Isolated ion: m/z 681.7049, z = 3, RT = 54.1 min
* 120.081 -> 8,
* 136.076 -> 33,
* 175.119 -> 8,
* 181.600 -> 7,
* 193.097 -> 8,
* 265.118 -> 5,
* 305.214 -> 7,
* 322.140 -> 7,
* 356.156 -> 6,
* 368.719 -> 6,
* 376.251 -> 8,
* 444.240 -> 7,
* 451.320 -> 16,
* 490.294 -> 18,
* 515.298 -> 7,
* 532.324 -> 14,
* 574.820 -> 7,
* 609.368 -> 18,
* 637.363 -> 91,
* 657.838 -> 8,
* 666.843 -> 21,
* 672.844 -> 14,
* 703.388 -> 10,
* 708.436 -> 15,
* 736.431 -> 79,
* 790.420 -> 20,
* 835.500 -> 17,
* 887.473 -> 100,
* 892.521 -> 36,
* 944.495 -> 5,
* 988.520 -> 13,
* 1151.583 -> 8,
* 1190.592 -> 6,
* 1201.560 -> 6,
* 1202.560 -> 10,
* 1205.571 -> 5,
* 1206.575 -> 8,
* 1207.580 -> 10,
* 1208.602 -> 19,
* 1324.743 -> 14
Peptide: (tmtpro)-AGGFVVGYTPSGNPIFR
Probability correct: 99%
Calculated monoisotopic mass: 2042.0910 Da; Mass error: +0.9 ppm; Matched intensity: 79%; From protein: Exportin-5 (Xpo5, Q924C1); Residues: 746-762; Organism: Mus musculus; Order not fixed by the main ion series: G12-N13, P14-F16
What each peak is: 175.119 -> y1 | 532.324 -> y4 | 703.388 -> y6 | 790.420 -> y7 | 887.473 -> y8 | 444.240 -> y8(2+) | 988.520 -> y9 | 1151.583 -> y10 | 1208.602 -> y11 | 376.251 -> b1 | 490.294 -> b3 | 637.363 -> b4 | 736.431 -> b5 | 835.500 -> b6 | 892.521 -> b7 | 515.298 -> y4-NH3 | 1190.592 -> y11-H2O | 609.368 -> a4 | 708.436 -> a5 | 265.118 -> int YT | 322.140 -> int GYT | 356.156 -> int PSGN | 120.081 -> immonium F | 136.076 -> immonium Y | 305.214 -> intact tag

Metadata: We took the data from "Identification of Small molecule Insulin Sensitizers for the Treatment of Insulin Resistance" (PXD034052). Source species: Mus musculus. Conditions of this sample: multiplex: pooled TMTpro-16plex channels of mixed experimental conditions. The protease used was trypsin. Acquisition details: instrument Orbitrap Eclipse, fragmentation HCD.